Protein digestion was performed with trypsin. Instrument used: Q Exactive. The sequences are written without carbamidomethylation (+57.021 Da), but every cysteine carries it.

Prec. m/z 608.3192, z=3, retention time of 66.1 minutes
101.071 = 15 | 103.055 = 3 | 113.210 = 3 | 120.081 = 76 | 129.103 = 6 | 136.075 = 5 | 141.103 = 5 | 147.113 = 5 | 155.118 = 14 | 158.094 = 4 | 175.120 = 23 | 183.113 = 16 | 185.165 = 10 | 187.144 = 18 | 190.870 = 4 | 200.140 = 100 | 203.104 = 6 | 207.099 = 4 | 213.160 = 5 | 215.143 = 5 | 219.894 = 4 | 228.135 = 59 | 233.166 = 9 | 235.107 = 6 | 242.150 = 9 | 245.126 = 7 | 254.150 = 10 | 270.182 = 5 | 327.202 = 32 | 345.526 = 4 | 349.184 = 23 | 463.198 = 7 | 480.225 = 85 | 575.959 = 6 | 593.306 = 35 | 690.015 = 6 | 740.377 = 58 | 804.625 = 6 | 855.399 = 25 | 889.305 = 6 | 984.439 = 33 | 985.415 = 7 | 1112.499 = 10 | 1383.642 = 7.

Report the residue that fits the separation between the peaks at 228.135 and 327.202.
The step is 99.067; valine (V) has residue mass 99.068 and matches it.

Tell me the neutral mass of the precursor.
The neutral mass is 1821.936 Da, from (m/z − 1.00728) × 3.

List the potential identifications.
NLVLGTLQEDFIM[Oxidation]SAR
How sure: 99%
Next best: none in contention

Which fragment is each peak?
immonium Q at 101.071, immonium F at 120.081, y_1-NH3 at 158.094, y_1 at 175.120, int(LV-CO) at 185.165, a_2 at 200.140, int(LV) at 213.160, b_2 at 228.135, int(LQ) at 242.150, int(VLG) at 270.182, b_3 at 327.202, y_4-NH3 at 463.198, y_4 at 480.225, y_5 at 593.306, y_6 at 740.377, y_7 at 855.399, y_8 at 984.439, y_9 at 1112.499, y_12 at 1383.642

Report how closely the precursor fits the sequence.
Theoretical m/z 608.3171; mass error +3.4 ppm.

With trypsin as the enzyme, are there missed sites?
None.